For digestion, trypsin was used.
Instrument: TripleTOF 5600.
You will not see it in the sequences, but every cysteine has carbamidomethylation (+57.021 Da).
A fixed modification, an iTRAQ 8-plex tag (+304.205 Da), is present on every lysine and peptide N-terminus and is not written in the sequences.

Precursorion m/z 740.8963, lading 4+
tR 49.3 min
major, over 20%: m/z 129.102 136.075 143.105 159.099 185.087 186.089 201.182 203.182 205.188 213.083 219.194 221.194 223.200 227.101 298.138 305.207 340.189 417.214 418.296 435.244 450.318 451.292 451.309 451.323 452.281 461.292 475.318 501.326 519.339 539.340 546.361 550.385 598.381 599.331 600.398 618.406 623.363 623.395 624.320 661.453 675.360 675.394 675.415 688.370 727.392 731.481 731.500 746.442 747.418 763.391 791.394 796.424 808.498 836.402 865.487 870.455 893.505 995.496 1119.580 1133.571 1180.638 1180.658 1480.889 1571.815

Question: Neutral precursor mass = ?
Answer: M = (m/z − 1.00728) × 4 = 2959.556 Da.

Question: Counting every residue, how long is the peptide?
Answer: Its length is 21 residues.

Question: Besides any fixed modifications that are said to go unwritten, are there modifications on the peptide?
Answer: No, there is none to report.

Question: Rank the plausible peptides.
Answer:
1. LGAEAFPELYWQAPPSYLGDK	0.99

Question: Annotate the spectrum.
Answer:
451.323,y(1)
623.363,y(3)
1180.658,y(8)
418.296,b(1)
475.318,b(2)
546.361,b(3)
675.394,b(4)
746.442,b(5)
893.505,b(6)
1119.580,b(8)
340.189,PEL internal
136.075,imm(Y)

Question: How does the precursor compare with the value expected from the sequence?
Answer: The calculated value is m/z 740.8968, and the resulting error is -0.7 ppm.

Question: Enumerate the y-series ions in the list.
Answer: y1, y3 and y8.

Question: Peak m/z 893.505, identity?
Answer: Peak at m/z 893.505, assigned b(6): the first 6 residues (LGAEAF), charge 1+.